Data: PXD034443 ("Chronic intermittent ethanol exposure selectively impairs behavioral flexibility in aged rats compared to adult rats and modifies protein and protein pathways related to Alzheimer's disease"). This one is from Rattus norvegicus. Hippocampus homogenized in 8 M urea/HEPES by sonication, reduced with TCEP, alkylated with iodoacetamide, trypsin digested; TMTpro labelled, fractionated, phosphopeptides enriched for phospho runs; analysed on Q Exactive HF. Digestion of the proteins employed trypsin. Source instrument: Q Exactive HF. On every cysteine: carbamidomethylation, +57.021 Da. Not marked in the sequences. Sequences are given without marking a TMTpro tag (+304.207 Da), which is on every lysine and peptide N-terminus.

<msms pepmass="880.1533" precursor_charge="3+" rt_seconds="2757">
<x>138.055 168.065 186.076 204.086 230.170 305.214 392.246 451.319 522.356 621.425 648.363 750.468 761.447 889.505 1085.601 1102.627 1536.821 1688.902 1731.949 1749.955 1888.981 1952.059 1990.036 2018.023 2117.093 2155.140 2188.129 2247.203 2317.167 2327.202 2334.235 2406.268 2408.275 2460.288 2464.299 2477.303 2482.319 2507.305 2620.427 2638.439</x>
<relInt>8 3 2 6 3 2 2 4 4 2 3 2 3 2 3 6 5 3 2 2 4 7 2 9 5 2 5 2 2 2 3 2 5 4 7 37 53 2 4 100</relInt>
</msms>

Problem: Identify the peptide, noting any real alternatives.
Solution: SQGAIQGRPPYAASAEEVAK
Certainty: 99%

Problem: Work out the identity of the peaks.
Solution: y1 (451.319), y2 (522.356), y3 (621.425), y4 (750.468), y12 (1536.821), y14 (1749.955), y19 (2247.203), b1 (392.246), b4 (648.363), b5 (761.447), b6 (889.505), b8 (1102.627), b14 (1688.902), b16 (1888.981), b17 (2018.023), b18 (2117.093), b19 (2188.129), b8-NH3 (1085.601), a17 (1990.036), parent (2638.439), intact tag (305.214)

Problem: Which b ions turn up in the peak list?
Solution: b1, b4, b5, b6, b8, b14, b16, b17, b18 and b19.

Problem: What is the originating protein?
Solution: Family with sequence similarity 120 member A (Fam120a, D4AB03), residues 1008 to 1027; the same sequence is also encoded elsewhere (other genes: 1).

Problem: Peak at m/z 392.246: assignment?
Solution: At m/z 392.246: b1, corresponding to the first residue (S), charge 1+.

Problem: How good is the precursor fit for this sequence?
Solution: The m/z calculates to 880.1530, so the error is +0.3 ppm.